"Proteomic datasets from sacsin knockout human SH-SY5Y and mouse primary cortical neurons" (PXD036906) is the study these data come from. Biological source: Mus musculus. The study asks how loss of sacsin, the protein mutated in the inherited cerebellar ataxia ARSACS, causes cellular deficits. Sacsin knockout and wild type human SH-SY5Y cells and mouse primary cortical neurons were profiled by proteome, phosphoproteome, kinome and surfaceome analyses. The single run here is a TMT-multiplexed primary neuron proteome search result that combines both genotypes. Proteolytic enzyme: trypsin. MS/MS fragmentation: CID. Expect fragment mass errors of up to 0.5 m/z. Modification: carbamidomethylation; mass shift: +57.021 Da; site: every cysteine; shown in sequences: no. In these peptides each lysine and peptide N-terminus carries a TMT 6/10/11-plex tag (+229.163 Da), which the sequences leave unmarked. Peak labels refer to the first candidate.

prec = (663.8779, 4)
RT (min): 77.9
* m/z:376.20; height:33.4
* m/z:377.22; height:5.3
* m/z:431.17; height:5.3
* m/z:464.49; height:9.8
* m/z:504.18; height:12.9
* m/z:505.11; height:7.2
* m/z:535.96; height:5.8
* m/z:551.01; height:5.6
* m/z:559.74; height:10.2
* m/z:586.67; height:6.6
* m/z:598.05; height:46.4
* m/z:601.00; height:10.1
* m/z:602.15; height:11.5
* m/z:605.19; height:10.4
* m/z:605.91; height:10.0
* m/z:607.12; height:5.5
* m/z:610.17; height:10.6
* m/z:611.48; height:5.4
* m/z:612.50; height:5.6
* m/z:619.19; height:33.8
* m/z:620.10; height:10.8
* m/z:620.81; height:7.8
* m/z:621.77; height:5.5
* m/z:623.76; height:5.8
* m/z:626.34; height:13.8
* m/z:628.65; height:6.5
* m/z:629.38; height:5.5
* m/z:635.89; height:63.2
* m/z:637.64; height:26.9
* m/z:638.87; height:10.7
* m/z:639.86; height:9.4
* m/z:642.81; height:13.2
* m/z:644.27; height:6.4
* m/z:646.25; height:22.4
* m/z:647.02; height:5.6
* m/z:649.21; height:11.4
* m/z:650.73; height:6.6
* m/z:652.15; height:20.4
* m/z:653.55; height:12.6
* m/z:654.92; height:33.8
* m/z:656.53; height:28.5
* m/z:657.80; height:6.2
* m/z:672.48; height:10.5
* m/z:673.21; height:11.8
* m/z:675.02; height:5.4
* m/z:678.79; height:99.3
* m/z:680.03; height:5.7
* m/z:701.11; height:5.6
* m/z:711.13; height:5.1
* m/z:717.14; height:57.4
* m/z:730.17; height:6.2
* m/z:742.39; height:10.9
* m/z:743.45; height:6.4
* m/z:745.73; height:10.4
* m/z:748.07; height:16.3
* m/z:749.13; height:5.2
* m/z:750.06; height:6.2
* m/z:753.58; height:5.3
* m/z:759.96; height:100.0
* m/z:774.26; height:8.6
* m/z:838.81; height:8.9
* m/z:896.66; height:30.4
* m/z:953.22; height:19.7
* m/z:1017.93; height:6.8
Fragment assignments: 376.20 is y1, 377.22 is y1 isotope, 504.18 is y2, 598.05 is b11+++, 611.48 is b6++, 642.81 is y9++, 742.39 is b8++, 759.96 is b15+++, 896.66 is b11++
Call: ARKMEFFNPVLNENQK
P(correct): 95%
Calculated mass: 2651.4826 Da
Explained intensity: 25%
Bond coverage: 6 of 15
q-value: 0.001
Protein's organism: Mus musculus
Observed mass: 2651.482 Da